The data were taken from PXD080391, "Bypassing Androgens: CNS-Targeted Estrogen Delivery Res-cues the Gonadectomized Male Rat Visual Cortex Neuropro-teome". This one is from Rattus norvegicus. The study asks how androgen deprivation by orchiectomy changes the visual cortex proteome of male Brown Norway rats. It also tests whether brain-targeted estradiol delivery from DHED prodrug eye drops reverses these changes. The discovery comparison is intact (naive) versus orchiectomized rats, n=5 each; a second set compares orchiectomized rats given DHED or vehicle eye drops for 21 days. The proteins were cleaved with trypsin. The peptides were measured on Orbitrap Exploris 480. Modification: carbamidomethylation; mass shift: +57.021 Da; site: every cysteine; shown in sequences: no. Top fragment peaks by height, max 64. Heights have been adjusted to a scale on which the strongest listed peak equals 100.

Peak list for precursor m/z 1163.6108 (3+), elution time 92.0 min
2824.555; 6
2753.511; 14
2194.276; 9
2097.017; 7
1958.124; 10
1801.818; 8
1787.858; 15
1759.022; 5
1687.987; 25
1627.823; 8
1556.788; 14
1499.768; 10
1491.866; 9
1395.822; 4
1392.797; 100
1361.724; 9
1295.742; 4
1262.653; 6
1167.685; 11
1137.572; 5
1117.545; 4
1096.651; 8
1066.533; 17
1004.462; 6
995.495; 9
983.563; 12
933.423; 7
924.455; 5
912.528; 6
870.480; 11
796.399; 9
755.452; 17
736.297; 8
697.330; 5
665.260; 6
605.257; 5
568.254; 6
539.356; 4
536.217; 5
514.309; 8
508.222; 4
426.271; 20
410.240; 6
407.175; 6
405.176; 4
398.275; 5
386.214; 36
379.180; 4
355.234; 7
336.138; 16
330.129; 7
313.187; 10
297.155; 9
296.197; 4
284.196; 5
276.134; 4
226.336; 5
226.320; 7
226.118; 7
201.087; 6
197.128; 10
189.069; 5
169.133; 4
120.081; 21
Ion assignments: 386.21 y4; 514.31 y5; 755.45 y7; 870.48 y8; 983.56 y9; 1096.65 y10; 1167.69 y11; 1295.74 y12; 1392.80 y13; 1491.87 y14; 1687.99 y16; 1759.02 y17; 1958.12 y20; 2753.51 y27; 2824.56 y28; 189.07 b2; 336.14 b3; 407.18 b4; 536.22 b5; 665.26 b6; 736.30 b7; 1801.82 b18; 2097.02 b21; 379.18 a4; 508.22 a5; 169.13 int. PV-CO; 197.13 int. PV; 201.09 int. AE; 226.12 int. PQ; 276.13 int. GFA; 296.20 int. PVV; 297.16 int. PQA; 313.19 int. QAL; 330.13 int. AEE; 405.18 int. GFAE; 410.24 int. PQAL; 697.33 int. PYDAIH; 120.08 imm. F
Top hit: MGFAEEAPYDAIHVGAAAPVVPQALIDQLKPGGR, probability 90%
Modifications: none | Molecular formula: C157H246N42O46S | Matched intensity: 68% | Cleavages seen: 19 of 33 | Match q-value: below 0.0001 | Protein match: Protein-L-isoaspartate(D-aspartate) O-methyltransferase (Pcmt1, P22062) | Location: 145-178 | Organism: Rattus norvegicus | Precursor neutral mass: 3487.811 Da
Looks chimeric with: GLIAAICAGPTALLAHEVGFGCK/2 at m/z 1163.61, with 284.20 b3; 355.23 b4; 426.27 b5; 539.36 b6; 568.25 y5; 933.42 y8; 1004.46 y9; 1117.55 y10; 1499.77 y14; 1556.79 y15; 1627.82 y16; 1787.86 y17